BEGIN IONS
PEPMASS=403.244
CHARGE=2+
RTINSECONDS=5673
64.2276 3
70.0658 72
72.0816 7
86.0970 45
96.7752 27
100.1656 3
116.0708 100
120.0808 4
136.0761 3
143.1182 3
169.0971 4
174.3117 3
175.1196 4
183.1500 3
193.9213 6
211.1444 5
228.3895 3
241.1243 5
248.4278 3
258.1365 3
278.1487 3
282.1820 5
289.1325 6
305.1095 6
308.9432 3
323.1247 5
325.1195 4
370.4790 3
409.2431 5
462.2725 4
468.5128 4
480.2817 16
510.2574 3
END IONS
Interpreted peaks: P immonium = 70.07, L/I immonium = 86.10, y1 = 116.07, b2 = 169.10, y2-H2O = 211.14, b3 = 282.18, y4-H2O = 409.24, b5-H2O = 462.27, b5 = 480.28
Best hit: APLPTPLP
Match confidence: probable, 95%
Mods: none
Molecular formula: C39H64N8O10
Explained intensity: 69%
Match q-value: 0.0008
Protein match: Uncharacterized lipoprotein YedD (yedD, P31063)
Protein positions: 130-137
Protein's organism: Escherichia coli

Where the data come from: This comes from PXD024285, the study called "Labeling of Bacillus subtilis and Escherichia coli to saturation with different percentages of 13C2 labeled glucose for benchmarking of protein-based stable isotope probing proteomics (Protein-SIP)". Species listed for the study: Escherichia coli and Bacillus subtilis subsp. subtilis 6051-HGW. The sample: strain: K12; material: cells; medium: M9 minimal medium with glucose; treatment: glucose-2-13C labeling; dose: 0% 13C2 glucose (natural abundance). Proteins were cut into peptides with trypsin. Spectra were recorded on Q Exactive Plus using HCD fragmentation.